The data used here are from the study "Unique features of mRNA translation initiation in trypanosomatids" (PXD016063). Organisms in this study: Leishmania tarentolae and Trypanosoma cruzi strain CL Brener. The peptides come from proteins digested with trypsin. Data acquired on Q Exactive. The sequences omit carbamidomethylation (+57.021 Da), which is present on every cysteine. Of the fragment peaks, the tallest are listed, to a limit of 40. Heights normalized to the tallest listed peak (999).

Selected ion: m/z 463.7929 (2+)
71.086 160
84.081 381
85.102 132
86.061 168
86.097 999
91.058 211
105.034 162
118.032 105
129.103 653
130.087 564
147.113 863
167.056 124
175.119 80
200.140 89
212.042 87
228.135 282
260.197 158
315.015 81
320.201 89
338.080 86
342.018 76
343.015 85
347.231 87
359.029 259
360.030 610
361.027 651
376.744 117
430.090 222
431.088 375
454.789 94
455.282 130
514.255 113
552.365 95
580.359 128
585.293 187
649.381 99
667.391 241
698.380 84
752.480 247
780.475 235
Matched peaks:
mz,ion
147.11,y1
260.20,y2
347.23,y3
580.36,b6
667.39,b7
780.48,b8
129.10,y1-H2O
130.09,y1-NH3
649.38,b7-H2O
552.37,a6
752.48,a8
454.79,parent-H2O^2+
455.28,parent-NH3^2+
84.08,imm K-NH3
86.10,imm L/I
Assignment: GPVRGISLK
Estimated probability: 90%
PTMs: none | Formula: C41H75N13O11 | Precursor mass error: +0.4 ppm | Explained intensity: 52% | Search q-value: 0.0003 | Precursor neutral mass: 925.571 Da | Order not shown by the fragments: G1-I6